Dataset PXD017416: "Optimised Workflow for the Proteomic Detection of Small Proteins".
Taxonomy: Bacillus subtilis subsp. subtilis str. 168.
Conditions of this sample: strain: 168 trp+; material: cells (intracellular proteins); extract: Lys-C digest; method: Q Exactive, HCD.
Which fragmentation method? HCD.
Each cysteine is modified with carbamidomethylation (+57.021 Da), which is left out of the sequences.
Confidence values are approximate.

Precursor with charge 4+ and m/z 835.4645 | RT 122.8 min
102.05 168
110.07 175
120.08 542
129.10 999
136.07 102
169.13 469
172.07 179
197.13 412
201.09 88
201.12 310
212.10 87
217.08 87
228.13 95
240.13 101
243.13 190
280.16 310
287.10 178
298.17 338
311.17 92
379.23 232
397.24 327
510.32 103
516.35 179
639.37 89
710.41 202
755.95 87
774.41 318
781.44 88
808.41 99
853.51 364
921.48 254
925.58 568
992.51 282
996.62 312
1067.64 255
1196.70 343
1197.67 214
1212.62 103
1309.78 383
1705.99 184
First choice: KIGM[Oxidation]TQVFAENGDLIPVTVIEAAPNVVLQKK, probability 0.90
Formula: C150H252N38O45S
Monoisotopic mass: 3337.8319 Da
Matched intensity: 71%
Cleavages seen: 10 of 30
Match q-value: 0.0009
Protein: Large ribosomal subunit protein uL3 (rplC, P42920)
Residues whose order the peaks leave open: K1-V7, E10-I15, P16-V19, P24-V27, L28-K31
What each peak is: 102.05 is imm E; 120.08 is imm F; 129.10 is y1-H2O; 240.13 is internal AAP; 280.16 is internal PVT-H2O; 287.10 is internal NGD; 298.17 is internal PVT; 311.17 is internal PNV; 397.24 is internal PVTV; 510.32 is internal PVTVI; 516.35 is y4; 639.37 is internal PVTVIE; 710.41 is b7-CH4SO; 774.41 is b7; 808.41 is b15-H2O^2+; 853.51 is y16^2+; 921.48 is b8; 925.58 is y8; 992.51 is b9; 996.62 is y9; 1067.64 is y10; 1196.70 is y11; 1309.78 is y12; 1705.99 is y16